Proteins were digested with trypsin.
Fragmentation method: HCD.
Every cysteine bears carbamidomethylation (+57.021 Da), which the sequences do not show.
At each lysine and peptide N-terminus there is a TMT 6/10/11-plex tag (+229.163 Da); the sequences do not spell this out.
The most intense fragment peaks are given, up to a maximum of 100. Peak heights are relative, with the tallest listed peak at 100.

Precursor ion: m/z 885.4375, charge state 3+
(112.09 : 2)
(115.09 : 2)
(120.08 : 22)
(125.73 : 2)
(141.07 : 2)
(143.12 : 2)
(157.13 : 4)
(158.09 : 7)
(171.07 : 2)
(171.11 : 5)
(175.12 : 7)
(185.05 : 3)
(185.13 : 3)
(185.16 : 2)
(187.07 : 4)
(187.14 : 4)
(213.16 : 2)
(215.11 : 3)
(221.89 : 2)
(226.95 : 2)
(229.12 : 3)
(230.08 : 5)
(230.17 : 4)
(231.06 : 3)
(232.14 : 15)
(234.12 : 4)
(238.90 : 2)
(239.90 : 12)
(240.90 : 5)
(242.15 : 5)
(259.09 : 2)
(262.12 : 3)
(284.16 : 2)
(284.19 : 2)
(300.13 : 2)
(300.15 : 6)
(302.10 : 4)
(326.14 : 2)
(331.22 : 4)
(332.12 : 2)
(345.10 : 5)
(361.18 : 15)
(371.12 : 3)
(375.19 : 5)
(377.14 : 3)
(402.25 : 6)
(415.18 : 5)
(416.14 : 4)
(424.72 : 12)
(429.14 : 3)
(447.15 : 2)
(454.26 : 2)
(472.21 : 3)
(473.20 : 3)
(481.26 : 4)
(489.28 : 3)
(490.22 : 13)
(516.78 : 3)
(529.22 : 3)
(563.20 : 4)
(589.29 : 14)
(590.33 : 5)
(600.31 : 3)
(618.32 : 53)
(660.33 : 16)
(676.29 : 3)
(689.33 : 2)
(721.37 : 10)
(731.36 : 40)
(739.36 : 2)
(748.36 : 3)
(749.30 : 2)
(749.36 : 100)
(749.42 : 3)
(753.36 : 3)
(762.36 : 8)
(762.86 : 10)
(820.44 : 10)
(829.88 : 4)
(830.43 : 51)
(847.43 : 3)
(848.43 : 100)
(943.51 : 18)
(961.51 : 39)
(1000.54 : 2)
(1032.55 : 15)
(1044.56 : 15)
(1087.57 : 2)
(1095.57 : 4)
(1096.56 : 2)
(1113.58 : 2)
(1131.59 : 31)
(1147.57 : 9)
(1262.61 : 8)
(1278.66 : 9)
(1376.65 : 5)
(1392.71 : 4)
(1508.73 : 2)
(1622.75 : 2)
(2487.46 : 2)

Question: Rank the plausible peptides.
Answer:
1. TASEMVLADDNFSTIVAAVEEGR	near certain

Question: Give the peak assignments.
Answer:
immonium R-NH3	112.09
immonium F	120.08
internal VA-CO	143.12
internal LA-CO	157.13
y1-NH3	158.09
internal VA	171.11
y1	175.12
internal LA	185.13
internal VL-CO	185.16
internal AD	187.07
internal VL	213.16
y2-NH3	215.11
internal VE	229.12
internal DN	230.08
whole tag	230.17
internal DD	231.06
y2	232.14
internal NF-CO	234.12
internal VAA	242.15
internal EE	259.09
internal NF	262.12
internal VLA	284.19
internal LAD	300.15
internal ADD	302.10
b1	331.22
internal DDN	345.10
y3	361.18
internal DNF	377.14
b2	402.25
internal LADD	415.18
internal ADDN	416.14
y4-H2O	472.21
y4-NH3	473.20
b3	489.28
y4	490.22
y5	589.29
a4	590.33
b4-H2O	600.31
b4	618.32
y6	660.33
a5	721.37
y7	731.36
b5	749.36
a6	820.44
y8	830.43
b6	848.43
y9	943.51
b7	961.51
b8	1032.55
y10	1044.56
y11-H2O	1113.58
y11	1131.59
b9	1147.57
b10	1262.61
y12	1278.66
b11	1376.65
y13	1392.71
y15	1622.75

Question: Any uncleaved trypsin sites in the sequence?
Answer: Zero.

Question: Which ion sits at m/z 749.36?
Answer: Peak at m/z 749.36, assigned b5: the first 5 residues (TASEM), charge 1+.

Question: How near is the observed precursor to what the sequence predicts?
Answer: Theoretical m/z = 885.4442, thus error = -7.6 ppm.